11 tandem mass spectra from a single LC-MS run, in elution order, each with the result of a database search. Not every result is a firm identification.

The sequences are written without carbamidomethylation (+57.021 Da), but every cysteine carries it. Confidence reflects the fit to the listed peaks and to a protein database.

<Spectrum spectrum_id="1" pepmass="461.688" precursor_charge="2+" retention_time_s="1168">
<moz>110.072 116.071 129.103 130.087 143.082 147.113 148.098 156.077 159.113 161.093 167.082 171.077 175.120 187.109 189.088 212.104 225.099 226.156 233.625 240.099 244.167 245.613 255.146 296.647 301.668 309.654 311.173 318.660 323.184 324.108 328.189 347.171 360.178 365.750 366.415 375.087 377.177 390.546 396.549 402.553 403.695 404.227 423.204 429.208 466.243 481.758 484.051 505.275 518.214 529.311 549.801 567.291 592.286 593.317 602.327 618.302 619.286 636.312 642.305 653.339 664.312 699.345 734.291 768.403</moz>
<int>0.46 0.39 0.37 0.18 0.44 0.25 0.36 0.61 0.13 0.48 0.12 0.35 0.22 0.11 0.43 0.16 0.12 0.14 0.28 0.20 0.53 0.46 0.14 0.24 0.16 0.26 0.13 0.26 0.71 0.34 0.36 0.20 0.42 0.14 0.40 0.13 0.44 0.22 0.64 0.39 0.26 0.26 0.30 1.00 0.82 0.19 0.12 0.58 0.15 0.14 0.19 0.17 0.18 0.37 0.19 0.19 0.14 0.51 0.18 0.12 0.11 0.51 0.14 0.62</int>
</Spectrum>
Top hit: STS[Phospho]TPNVH
P(correct): 80%
Other contenders: STST[Phospho]PNVH [15%]
The site of the modification is ambiguous.
Identified fragments (best match): 110.07 Imm-H; 156.08 y1+; 161.09 a2+; 171.08 b2-H2O+; 189.09 b2+; 233.63 y4++; 255.15 y2+; 311.17 PNV internal; 318.66 y6-H3PO4++; 466.24 y4+; 567.29 y5+; 636.31 y6-H3PO4+; 734.29 y6+

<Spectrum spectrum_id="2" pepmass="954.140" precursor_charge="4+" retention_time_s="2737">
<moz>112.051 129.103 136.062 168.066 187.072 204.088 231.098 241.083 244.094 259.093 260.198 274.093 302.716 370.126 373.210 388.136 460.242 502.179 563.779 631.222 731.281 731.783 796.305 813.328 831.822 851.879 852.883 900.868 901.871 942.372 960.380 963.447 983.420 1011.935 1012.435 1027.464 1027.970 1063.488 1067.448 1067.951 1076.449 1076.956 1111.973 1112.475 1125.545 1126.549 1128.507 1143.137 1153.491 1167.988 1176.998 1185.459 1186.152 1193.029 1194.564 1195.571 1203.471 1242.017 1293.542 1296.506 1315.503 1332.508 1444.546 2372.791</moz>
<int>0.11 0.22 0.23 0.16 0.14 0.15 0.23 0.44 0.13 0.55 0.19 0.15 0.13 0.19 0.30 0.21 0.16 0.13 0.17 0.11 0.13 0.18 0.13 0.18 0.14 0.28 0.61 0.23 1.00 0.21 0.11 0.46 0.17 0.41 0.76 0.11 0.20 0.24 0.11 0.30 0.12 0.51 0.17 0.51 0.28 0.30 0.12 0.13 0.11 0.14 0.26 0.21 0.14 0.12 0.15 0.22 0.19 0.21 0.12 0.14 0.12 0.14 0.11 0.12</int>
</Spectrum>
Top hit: EEEGKEEEGGEEEEAEGGEEETKS[Phospho]PPAEEAASPEK via the M+1 peak
P(correct): 85%
Other contenders: other [15%]
Identified fragments: 129.10 y1-H2O+; 231.10 a2+; 241.08 b2-H2O+; 244.09 EGG internal; 259.09 b2+; 370.13 b3-H2O+; 373.21 y3+; 388.14 b3+; 460.24 y4+; 731.28 b13++; 731.78 b13++ iso1; 813.33 b7-H2O+; 942.37 b8-H2O+; 960.38 b8+; 983.42 y18++; 1011.94 y19++; 1012.44 y19++ iso1; 1027.46 y20-H3PO4++; 1027.97 y20-H3PO4++ iso1; 1067.45 y20-H2O++; 1067.95 y20-NH3++; 1076.45 y20++; 1076.96 y20++ iso1; 1111.97 y21++; 1112.48 y21++ iso1; 1125.55 y11+; 1126.55 y11+ iso1; 1167.99 y22-NH3++; 1185.46 b11-H2O+; 1194.56 y12-H3PO4+; 1195.57 y12-H3PO4+ iso1; 1203.47 b11+; 1332.51 b12+

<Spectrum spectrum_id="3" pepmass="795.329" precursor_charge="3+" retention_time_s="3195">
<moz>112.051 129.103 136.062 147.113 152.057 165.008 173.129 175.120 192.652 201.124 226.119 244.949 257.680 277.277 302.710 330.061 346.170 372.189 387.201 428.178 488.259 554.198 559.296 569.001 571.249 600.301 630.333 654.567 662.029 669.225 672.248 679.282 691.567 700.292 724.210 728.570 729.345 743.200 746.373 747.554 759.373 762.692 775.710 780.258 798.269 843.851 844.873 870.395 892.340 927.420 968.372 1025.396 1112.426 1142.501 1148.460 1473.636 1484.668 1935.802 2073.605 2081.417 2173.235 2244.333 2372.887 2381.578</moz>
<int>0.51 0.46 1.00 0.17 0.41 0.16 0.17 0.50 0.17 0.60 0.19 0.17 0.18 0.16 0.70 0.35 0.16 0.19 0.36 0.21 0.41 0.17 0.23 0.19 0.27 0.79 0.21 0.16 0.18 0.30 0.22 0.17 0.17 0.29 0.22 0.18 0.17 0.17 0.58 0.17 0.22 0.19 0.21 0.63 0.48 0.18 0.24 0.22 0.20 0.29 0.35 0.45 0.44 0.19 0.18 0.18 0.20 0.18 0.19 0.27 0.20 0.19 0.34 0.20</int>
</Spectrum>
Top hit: DLN[Deamidated]KGAPSQDDESGGIEDS[Phospho]PDR via the M+1 peak
P(correct): 90%
Identified fragments: 175.12 y1+; 201.12 a2+; 226.12 GAP internal; 372.19 N[Deamidated]KGA internal; 387.20 y3+; 428.18 PSQD internal; 554.20 y4+; 571.25 y5-H3PO4+; 600.30 b6+; 669.23 y5+; 672.25 PSQDDE internal; 700.29 y6-H3PO4+; 780.26 y6-H2O+; 798.27 y6+; 870.40 y8-H3PO4+; 892.34 y16++; 927.42 y9-H3PO4+; 968.37 y8+; 1025.40 y9+; 1112.43 y10+; 1142.50 b11+

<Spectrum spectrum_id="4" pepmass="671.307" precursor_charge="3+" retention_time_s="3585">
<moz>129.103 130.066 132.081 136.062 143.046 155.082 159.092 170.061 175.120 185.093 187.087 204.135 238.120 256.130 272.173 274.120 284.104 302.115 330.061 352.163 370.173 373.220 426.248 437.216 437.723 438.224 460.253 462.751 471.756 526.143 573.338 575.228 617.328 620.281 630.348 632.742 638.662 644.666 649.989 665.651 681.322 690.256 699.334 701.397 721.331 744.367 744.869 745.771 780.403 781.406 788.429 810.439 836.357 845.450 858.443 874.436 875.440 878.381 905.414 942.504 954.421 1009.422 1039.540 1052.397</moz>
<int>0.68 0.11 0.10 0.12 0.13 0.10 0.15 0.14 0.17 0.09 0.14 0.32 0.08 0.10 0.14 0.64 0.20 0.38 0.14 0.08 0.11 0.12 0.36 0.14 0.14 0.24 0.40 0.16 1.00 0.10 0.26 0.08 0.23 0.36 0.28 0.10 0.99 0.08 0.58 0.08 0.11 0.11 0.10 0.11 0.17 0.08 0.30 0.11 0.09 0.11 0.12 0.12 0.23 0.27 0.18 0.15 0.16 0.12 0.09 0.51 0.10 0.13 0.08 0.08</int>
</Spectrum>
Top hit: SPAST[Phospho]SSVN[Deamidated]GTPGSQLSTPR
P(correct): 85%
Other contenders: other [15%]
Identified fragments: 175.12 y1+; 185.09 b2+; 238.12 b3-H2O+; 256.13 b3+; 272.17 y2+; 370.17 PGSQ internal; 373.22 y3+; 460.25 y4+; 462.75 y9-H2O++; 471.76 y9++; 573.34 y5+; 699.33 b8-H3PO4+; 701.40 y6+; 744.87 y15++; 788.43 y7+; 845.45 y8+; 905.41 y18-H2O++; 942.50 y9+; 954.42 y19-NH3++; 1052.40 b11-H2O+

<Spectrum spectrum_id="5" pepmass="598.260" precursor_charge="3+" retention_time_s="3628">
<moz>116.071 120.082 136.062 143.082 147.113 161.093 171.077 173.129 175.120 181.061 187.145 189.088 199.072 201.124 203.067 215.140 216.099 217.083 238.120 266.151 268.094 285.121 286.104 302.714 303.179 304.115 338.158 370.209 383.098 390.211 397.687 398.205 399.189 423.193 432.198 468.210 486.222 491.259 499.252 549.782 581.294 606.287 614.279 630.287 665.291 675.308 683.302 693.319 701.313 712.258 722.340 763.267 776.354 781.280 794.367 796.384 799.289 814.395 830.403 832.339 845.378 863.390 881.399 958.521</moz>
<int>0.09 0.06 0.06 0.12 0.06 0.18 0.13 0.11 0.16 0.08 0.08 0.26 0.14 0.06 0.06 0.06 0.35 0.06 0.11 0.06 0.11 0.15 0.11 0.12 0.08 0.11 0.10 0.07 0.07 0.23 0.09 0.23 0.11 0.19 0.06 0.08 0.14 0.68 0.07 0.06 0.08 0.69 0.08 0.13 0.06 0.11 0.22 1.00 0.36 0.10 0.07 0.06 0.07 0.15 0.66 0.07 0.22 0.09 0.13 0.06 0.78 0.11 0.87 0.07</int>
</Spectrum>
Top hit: SQS[Phospho]LTN[Deamidated]SLSTSDTSQR
P(correct): 90%
Identified fragments: 161.09 ST-CO internal; 171.08 ST-H2O internal; 173.13 SL-CO internal; 175.12 y1+; 187.15 LT-CO internal; 189.09 ST internal; 199.07 b2-NH3+; 201.12 SL internal; 203.07 N[Deamidated]S internal; 215.14 LT internal; 216.10 b2+; 217.08 TN[Deamidated] internal; 285.12 b3-H3PO4+; 286.10 TN[Deamidated]S-H2O internal; 303.18 y2+; 304.12 TN[Deamidated]S internal; 338.16 y6-H2O++; 383.10 b3+; 390.21 y3+; 397.69 y7++; 398.21 b4-H3PO4+; 432.20 y8-H2O++; 491.26 y4+; 499.25 b5-H3PO4+; 606.29 y5+; 614.28 b6-H3PO4+; 675.31 y6-H2O+; 693.32 y6+; 701.31 b7-H3PO4+; 712.26 b6+; 776.35 y7-H2O+; 781.28 b7-H2O+; 794.37 y7+; 799.29 b7+; 814.40 b8-H3PO4+; 863.39 y8-H2O+; 881.40 y8+

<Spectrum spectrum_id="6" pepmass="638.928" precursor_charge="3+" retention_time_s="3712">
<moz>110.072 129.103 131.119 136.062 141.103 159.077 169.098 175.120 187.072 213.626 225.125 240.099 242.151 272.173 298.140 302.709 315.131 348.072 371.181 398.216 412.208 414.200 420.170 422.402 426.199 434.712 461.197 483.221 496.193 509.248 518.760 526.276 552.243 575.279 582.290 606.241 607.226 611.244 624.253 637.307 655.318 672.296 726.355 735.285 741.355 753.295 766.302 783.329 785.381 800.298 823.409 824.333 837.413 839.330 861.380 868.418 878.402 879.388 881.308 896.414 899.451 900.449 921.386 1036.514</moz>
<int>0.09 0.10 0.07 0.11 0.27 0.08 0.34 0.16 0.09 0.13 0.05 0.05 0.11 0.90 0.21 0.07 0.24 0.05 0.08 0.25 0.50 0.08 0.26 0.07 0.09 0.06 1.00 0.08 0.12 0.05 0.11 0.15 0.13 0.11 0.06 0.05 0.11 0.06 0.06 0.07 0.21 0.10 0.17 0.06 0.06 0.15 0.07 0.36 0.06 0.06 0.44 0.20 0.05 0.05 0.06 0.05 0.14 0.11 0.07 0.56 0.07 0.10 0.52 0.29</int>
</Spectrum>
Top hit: GEQVS[Phospho]QN[Deamidated]GLPAEQGS[Phospho]PR
P(correct): 85%
Other contenders: GEQVS[Phospho]Q[Deamidated]NGLPAEQGS[Phospho]PR [5%]
Identified fragments (best match): 141.10 PA-CO internal; 159.08 a2+; 169.10 PA internal; 175.12 y1+; 187.07 b2+; 272.17 y2+; 298.14 PAE internal; 315.13 b3+; 398.22 y4-H3PO4+; 412.21 y8-H3PO4++; 414.20 b4+; 426.20 PAEQ internal; 461.20 y8++; 483.22 b5-H3PO4+; 496.19 y4+; 526.28 y5-H3PO4+; 606.24 y5-H2O+; 607.23 y5-NH3+; 624.25 y5+; 655.32 y6-H3PO4+; 726.36 y7-H3PO4+; 735.29 y6-H2O+; 753.30 y6+; 783.33 b8-H3PO4+; 823.41 y8-H3PO4+; 824.33 y7+; 881.31 b8+; 896.41 b9-H3PO4+; 921.39 y8+

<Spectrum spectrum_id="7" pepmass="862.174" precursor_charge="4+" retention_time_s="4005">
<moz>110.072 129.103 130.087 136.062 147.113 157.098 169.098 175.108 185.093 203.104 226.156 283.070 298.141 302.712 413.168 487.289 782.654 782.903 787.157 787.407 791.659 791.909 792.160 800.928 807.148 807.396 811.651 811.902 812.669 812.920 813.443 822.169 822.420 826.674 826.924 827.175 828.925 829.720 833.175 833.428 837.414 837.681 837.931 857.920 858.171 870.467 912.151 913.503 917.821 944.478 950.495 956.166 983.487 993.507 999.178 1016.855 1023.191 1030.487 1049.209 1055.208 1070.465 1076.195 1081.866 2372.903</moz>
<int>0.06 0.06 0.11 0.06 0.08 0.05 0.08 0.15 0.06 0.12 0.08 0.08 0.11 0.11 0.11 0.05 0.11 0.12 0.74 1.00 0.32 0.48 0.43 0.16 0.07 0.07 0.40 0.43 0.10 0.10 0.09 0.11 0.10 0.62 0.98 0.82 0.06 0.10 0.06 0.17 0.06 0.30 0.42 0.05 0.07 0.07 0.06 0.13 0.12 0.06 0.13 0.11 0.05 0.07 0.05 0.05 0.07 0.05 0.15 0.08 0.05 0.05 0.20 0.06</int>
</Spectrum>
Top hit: TTPAEN[Deamidated]GVNHT[Phospho]TTLTPKPPSQALHSQPAPGSVK via the M+1 peak
P(correct): 35%
Other contenders: TT[Phospho]PAENGVNHTTTLTPKPPSQALHSQPAPGSVK via the M+2 peak [5%]; TTPAENGVN[Deamidated]HT[Phospho]TTLTPKPPSQALHSQPAPGSVK via the M+1 peak [5%]; other [55%]
Identified fragments (best match): 110.07 Imm-H; 129.10 y1-H2O+; 130.09 y1-NH3+; 147.11 y1+; 175.11 a2+; 185.09 b2-H2O+; 203.10 b2+; 487.29 y5+; 800.93 y16++; 870.47 y9+; 913.50 y18++

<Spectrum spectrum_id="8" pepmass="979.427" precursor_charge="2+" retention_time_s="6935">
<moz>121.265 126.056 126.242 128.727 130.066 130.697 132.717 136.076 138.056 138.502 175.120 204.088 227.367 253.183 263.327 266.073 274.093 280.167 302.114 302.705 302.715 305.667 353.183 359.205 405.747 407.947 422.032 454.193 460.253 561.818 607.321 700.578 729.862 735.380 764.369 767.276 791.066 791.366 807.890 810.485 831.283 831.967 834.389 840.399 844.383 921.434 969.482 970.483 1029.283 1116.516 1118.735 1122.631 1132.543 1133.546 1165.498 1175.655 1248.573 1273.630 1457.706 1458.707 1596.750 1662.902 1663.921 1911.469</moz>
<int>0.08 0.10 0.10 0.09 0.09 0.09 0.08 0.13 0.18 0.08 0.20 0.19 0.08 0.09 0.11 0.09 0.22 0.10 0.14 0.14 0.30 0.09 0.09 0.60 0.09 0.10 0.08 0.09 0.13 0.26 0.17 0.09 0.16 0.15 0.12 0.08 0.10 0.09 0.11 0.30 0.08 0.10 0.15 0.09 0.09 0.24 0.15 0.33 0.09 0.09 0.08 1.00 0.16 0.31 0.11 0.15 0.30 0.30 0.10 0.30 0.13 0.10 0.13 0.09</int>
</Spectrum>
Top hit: ASSSS[Phospho]PLDYSFQFTPSR via the M+1 peak
P(correct): 65%
Other contenders: ASSS[Phospho]SPLDYSFQFTPSR via the M+1 peak [20%]; ASS[Phospho]SSPLDYSFQFTPSR via the M+1 peak [10%]; AS[Phospho]SSSPLDYSFQFTPSR via the M+1 peak [5%]
The site of the modification is ambiguous.
Identified fragments (best match): 136.08 Imm-Y; 175.12 y1+; 359.21 y3+; 460.25 y4+; 607.32 y5+; 735.38 y6+; 969.48 y8+; 970.48 y8+ iso1; 1132.54 y9+; 1133.55 y9+ iso1; 1457.71 y12+; 1458.71 y12+ iso1

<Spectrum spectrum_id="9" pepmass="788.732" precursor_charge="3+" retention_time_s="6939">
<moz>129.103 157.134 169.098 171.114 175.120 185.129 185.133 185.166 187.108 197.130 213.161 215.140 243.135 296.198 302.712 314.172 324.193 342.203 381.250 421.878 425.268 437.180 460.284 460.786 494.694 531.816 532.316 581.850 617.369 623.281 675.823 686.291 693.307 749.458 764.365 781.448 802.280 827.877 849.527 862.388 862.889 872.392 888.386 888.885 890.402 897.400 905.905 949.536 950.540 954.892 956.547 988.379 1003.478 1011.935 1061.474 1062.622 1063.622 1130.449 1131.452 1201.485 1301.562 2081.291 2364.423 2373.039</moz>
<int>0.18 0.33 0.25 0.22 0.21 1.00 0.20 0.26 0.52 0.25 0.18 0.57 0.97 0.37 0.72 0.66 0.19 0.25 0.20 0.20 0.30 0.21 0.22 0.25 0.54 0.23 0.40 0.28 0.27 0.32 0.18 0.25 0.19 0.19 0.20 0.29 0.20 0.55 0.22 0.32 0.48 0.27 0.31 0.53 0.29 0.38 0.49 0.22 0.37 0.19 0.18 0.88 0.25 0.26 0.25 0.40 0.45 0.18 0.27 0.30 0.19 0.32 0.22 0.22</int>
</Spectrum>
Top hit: LAEPVVATPALVAAAPTS[Phospho]PDHSPA via the M+2 peak
P(correct): 75%
Other contenders: LAEPVVATPALVAAAPT[Phospho]SPDHSPA via the M+2 peak [10%]
The site of the modification is ambiguous.
Identified fragments (best match): 157.13 a2+; 169.10 y2-H2O+; 185.13 b2+; 187.11 y2+; 296.20 PVV internal; 314.17 b3+; 381.25 PALV internal; 437.18 PDHS internal; 494.69 y9++; 623.28 y6+; 781.45 b8+; 890.40 y9-H3PO4+; 949.54 b10+; 950.54 b10+ iso1; 988.38 y9+; 1062.62 b11+; 1063.62 b11+ iso1; 1130.45 y11+; 1131.45 y11+ iso1; 1201.49 y12+

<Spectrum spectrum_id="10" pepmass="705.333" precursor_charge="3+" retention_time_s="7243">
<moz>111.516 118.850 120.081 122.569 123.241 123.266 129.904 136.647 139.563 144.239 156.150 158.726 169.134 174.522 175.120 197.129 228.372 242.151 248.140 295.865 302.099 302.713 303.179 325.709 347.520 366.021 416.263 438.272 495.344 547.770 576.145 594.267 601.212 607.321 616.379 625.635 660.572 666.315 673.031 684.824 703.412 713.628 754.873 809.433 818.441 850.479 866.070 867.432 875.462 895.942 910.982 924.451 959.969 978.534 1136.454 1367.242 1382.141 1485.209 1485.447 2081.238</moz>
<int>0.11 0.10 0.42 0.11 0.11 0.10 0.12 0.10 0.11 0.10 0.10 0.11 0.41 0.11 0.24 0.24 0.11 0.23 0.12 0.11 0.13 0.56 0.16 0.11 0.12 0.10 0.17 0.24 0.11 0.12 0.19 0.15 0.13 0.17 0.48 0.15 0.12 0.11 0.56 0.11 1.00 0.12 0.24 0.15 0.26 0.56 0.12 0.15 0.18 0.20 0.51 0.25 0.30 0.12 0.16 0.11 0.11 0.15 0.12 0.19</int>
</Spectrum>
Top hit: LQIT[Phospho]PDSN[Deamidated]GEQFSSLIQR
P(correct): 90%
Identified fragments: 120.08 Imm-F; 175.12 y1+; 242.15 b2+; 302.10 N[Deamidated]GE internal; 303.18 y2+; 416.26 y3+; 438.27 b4-H3PO4+; 601.21 PDSN[Deamidated]GE internal; 616.38 y5+; 703.41 y6+; 850.48 y7+; 978.53 y8+; 1136.45 b10+

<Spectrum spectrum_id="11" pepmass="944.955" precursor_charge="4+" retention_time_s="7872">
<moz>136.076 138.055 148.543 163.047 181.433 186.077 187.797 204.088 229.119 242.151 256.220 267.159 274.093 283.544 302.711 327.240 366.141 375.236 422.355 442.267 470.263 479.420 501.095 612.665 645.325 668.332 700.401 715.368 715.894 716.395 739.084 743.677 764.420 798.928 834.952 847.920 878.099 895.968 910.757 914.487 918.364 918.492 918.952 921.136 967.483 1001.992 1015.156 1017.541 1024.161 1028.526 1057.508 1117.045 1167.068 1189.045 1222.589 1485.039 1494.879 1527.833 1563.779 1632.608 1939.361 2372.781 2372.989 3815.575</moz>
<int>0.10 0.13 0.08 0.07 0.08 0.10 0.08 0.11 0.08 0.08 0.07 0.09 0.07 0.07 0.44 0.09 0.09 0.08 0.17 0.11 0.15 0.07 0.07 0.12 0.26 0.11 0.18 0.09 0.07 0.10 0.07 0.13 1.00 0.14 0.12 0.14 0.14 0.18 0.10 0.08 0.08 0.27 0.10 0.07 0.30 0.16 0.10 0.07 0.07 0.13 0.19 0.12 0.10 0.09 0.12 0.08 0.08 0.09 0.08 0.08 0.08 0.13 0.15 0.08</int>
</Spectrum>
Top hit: IGALDLTTSSSPTTTTQS[Phospho]PAAS[Phospho]PPPHTGQIPLDLSR via the M+1 peak
P(correct): 85%
Other contenders: other [15%]
Identified fragments: 229.12 LD internal; 242.15 b3+; 375.24 y3+; 442.27 a5+; 470.26 b5+; 645.33 y18+++; 700.40 y6+; 715.89 y13++; 716.40 y13++ iso1; 743.68 y20+++; 764.42 y14++; 798.93 y15-H3PO4++; 847.92 y15++; 910.76 y25+++; 918.49 y18-H3PO4++; 918.95 y17++; 967.48 y18++; 1001.99 y19-H3PO4++; 1028.53 b11-H2O+; 1167.07 y22-H3PO4++; 1527.83 y14+

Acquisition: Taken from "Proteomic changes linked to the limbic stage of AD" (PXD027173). organism=Homo sapiens. Sample conditions: material: brain tissue, perirhinal cortex; clinical group: Alzheimer's disease (Braak stage III-IV); extract: Fe(III)-IMAC phosphopeptide enrichment. Digestion was done with trypsin. Measured on Q Exactive HF (HCD).